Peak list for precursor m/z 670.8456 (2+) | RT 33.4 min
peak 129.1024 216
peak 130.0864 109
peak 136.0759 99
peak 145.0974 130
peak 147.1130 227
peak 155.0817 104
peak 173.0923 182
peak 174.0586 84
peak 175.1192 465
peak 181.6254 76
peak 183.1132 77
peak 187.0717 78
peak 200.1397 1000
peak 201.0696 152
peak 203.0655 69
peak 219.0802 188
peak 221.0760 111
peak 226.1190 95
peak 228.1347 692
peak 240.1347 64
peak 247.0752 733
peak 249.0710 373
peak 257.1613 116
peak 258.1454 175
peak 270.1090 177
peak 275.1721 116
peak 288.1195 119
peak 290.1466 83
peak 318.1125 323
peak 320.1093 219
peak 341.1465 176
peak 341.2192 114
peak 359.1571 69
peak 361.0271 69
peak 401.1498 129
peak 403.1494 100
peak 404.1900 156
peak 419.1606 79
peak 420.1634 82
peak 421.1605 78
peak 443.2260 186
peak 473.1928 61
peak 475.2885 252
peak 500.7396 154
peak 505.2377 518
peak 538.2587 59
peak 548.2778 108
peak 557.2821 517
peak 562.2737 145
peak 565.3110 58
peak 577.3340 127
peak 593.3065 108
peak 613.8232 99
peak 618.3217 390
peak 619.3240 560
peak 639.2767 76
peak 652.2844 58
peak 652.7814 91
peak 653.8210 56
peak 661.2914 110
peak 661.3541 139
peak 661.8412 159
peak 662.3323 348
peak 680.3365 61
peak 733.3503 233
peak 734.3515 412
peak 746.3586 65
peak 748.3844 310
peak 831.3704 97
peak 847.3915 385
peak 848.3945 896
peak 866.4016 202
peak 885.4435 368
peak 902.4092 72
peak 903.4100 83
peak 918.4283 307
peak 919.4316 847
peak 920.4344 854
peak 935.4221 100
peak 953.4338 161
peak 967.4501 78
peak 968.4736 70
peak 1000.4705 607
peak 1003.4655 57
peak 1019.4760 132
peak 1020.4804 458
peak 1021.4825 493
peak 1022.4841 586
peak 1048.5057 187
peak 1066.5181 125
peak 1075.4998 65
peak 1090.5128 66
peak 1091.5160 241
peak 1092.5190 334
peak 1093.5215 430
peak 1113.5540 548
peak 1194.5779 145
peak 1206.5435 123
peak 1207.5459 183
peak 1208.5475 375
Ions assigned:
147.1130	y1
275.1721	y2
475.2885	y4
661.3541	y6
748.3844	y7
885.4435	y8
443.2260	y8 2+
1000.4705	y9
500.7396	y9 2+
1113.5540	y10
557.2821	y10 2+
613.8232	y11 2+
228.1347	b2
341.2192	b3
593.3065	b5
680.3365	b6
866.4016	b8
953.4338	b9
1066.5181	b10
1194.5779	b11
129.1024	y1-H2O
130.0864	y1-NH3
257.1613	y2-H2O
258.1454	y2-NH3
548.2778	y10-H2O 2+
734.3515	b7-NH3
848.3945	b8-H2O
935.4221	b9-H2O
1048.5057	b10-H2O
200.1397	a2
565.3110	a5
661.8412	parent-H2O 2+
662.3323	parent-NH3 2+
Leading candidate: NIIDHSADSLQK (99%)
Precursor error: +2.6 ppm | Cleavages seen: 10 of 11 | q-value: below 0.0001 | Precursor neutral mass: 1339.677 Da

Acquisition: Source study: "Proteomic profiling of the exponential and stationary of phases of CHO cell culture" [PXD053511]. The sample was taken from Cricetulus griseus. Recorded for this sample: strain: CHO-K1GS (non-antibody producing); material: cell pellet; medium: CD FortiCHO with 4 mM L-glutamine; treatment: cycloheximide before harvest; dose: 100 µg/ml for 5 min; time: 96 h (exponential phase). The proteins had been digested by trypsin. Mass spectrometer Orbitrap Eclipse, fragmentation HCD.